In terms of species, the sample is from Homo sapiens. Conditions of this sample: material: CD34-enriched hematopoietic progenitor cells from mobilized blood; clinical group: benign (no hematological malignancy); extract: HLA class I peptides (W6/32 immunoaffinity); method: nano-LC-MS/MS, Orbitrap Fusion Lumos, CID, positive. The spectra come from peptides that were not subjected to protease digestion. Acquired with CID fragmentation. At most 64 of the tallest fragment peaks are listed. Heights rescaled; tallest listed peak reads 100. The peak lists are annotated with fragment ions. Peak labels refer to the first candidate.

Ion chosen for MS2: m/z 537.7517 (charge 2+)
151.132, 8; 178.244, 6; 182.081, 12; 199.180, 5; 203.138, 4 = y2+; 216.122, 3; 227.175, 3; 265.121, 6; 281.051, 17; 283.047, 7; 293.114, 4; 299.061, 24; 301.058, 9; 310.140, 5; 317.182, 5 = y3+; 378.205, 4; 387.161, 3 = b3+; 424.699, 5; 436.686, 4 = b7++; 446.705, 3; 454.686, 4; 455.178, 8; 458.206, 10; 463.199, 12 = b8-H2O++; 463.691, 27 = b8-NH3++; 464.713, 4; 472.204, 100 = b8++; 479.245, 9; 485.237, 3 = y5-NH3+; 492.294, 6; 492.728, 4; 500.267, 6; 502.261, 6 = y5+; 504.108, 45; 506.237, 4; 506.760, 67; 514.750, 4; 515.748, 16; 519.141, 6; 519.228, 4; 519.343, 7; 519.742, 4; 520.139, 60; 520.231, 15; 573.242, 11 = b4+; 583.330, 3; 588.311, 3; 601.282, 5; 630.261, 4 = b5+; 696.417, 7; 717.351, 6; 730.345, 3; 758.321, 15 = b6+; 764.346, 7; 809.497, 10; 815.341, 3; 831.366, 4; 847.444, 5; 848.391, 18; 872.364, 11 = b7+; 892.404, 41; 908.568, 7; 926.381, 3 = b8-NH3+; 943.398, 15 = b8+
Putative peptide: DRDWGQNAL
Estimated confidence: high, 99%
Modified residues: none | Chemical formula: C45H67N15O16 | Calculated mass: 1073.4890 Da | Mass error: -0.2 ppm | Backbone bonds with an ion: 6 of 8 | Neutral mass: 1073.489 Da | Order not shown by the fragments: D1-D3